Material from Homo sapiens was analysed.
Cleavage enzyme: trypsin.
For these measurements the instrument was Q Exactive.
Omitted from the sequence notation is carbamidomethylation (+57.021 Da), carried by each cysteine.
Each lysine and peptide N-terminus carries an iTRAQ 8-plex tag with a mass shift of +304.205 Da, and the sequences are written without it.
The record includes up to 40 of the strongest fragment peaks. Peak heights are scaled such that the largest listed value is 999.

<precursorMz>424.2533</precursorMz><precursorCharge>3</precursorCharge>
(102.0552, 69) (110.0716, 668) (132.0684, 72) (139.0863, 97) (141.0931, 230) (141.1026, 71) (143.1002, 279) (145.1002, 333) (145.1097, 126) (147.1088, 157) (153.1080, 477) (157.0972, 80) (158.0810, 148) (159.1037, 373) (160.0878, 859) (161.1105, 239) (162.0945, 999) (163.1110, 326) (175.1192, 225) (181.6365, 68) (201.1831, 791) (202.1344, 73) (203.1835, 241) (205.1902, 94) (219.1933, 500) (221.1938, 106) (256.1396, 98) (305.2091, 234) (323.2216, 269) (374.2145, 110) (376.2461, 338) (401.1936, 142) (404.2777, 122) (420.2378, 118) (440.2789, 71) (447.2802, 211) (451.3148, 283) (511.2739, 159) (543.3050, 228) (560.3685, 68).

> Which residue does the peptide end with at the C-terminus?
It is arginine (R).

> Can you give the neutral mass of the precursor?
1269.738 Da, i.e. (m/z − 1.00728) × 3.

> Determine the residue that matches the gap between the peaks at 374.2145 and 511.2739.
Taking the difference yields 137.0594, in agreement with histidine (H), residue mass 137.0589.

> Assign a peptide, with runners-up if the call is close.
AALTVHQAR
Reliability: 99%
Other possibilities: -

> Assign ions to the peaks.
- 110.0716: imm. H
- 376.2461: b1
- 305.2091: cleaved tag
- 175.1192: y1
- 447.2802: b2
- 511.2739: y4
- 374.2145: y3
- 256.1396: y4++
- 440.2789: b6-H2O++
- 560.3685: b3